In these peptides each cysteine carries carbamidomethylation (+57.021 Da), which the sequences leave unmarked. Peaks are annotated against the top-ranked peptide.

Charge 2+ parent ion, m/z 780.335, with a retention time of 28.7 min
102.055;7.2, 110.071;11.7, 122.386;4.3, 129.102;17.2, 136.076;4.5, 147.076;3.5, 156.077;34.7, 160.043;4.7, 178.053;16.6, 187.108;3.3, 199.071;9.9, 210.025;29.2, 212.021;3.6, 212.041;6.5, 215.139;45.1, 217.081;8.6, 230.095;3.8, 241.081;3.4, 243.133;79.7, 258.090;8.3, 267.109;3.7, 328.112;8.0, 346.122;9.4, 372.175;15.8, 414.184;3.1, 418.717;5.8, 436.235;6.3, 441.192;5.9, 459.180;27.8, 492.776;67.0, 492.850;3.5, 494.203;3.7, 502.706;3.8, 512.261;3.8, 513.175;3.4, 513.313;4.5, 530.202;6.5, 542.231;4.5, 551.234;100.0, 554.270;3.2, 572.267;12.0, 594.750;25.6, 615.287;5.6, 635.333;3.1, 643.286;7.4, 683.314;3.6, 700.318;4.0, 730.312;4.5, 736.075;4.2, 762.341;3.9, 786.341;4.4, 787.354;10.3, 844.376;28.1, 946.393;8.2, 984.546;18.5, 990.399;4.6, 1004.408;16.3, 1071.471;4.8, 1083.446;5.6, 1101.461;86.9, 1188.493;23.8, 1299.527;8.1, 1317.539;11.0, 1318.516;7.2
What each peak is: 156.08 -> y1 +H | 459.18 -> y4 +SSE | 572.27 -> y5 +I | 700.32 -> y6 +Q | 787.35 -> y7 +S | 844.38 -> y8 +G | 1004.41 -> y9 +C | 502.71 -> y9(2+) | 1101.46 -> y10 +P | 551.23 -> y10(2+) | 1188.49 -> y11 +S | 594.75 -> y11(2+) | 1317.54 -> y12 +E | 243.13 -> b2 +LE | 372.18 -> b3 +E | 267.11 -> y2-18 | 1083.45 -> y10-18 | 542.23 -> y10-18(2+) | 1299.53 -> y12-18 | 441.19 -> b4-18 | 215.14 -> a2 | 199.07 -> internal-ES-18 | 217.08 -> internal-ES | 230.10 -> internal-PC-28 | 258.09 -> internal-PC | 328.11 -> internal-EES-18 | 346.12 -> internal-EES | 530.20 -> internal-PCGSQ | 643.29 -> internal-PCGSQI | 102.06 -> immonium E | 110.07 -> immonium H
Putative peptide: LEESPCGSQISSEH
Match confidence: 99%
Other candidates: -
PTMs: only the fixed ones
Calculated mass: 1558.6570 Da
Backbone bonds with an ion: 10 of 13
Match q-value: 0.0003
Source protein: WD repeat-containing protein 47 (WDR47, O94967)
Species: Homo sapiens
Precursor neutral mass: 1558.655 Da
Specificity: one end was not made by the enzyme
Stretches of unproven order: L1-E2, S11-E13

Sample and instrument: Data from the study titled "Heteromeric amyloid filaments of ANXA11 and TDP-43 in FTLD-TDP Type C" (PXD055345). Derived from Homo sapiens. Sarkosyl-insoluble filaments, HFIP disassembly, urea, reduction/alkylation, chymotrypsin digestion, STAGE-tip fractionation (5-60% MeCN), nanoLC C18, Q Exactive Plus, DDA top15. The sample: material: prefrontal cortex, sarkosyl-insoluble filament extract; clinical group: FTLD-TDP type C; extract: sarkosyl-insoluble, chymotrypsin digest; fraction: 1. The proteins underwent chymotrypsin digestion. How were the spectra acquired? On Q Exactive Plus, using HCD.